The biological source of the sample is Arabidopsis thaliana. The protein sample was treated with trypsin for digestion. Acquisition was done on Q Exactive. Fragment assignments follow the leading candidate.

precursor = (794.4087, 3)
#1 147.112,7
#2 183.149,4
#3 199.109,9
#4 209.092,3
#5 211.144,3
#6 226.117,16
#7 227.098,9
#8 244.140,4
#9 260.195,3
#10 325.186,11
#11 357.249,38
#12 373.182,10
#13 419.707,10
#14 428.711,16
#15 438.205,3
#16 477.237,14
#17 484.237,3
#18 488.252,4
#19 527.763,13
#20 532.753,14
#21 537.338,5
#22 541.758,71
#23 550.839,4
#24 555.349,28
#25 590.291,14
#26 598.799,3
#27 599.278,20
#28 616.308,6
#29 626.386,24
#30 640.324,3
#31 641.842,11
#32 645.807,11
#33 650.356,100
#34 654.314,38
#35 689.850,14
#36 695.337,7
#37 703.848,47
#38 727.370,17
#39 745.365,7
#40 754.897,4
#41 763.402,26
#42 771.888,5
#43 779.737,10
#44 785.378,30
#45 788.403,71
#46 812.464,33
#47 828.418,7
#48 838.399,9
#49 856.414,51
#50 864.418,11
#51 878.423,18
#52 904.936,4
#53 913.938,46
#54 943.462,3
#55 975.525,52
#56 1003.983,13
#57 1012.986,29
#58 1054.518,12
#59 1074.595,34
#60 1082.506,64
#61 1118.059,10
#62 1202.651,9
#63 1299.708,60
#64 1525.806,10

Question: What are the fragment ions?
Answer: y1 +K = 147.112; y2 +L = 260.195; y3 +P = 357.249; y5 +PT = 555.349; y6 +A = 626.386; y7 +W = 812.464; y8 +Y = 975.525; y9 +V = 1074.595; y10 +Q = 1202.651; y11 +P = 1299.708; y11++ = 650.356; y13 +PE = 1525.806; y13++ = 763.402; b2 +SR = 244.140; b3 +E = 373.182; b5 +PE = 599.278; b6 +K = 727.370; b7 +E = 856.414; b7++ = 428.711; b8++ +P = 477.237; b9 +E = 1082.506; b9++ = 541.758; b11++ +PQ = 654.314; b12++ +V = 703.848; b13++ +Y = 785.378; b14++ +W = 878.423; b15++ +A = 913.938; b17++ +PT = 1012.986; b19++ +PL = 1118.059; y5-H2O = 537.338; y11-NH3++ = 641.842; y13-NH3++ = 754.897; b7-H2O = 838.399; b7-H2O++ = 419.707; b9-H2O++ = 532.753; b12-NH3++ = 695.337; b15-H2O++ = 904.936; b17-H2O++ = 1003.983; a7 = 828.418; a9 = 1054.518; prec-H2O+++ = 788.403; internal PL-CO = 183.149; internal PT = 199.109; internal PL = 211.144; internal PQ = 226.117; internal PQV = 325.186; internal EPEK = 484.237; internal PQVY = 488.252; internal PQVYWA = 745.365

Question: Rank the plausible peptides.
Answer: SREPEKEPEPQVYWAPTPLK, probability 99%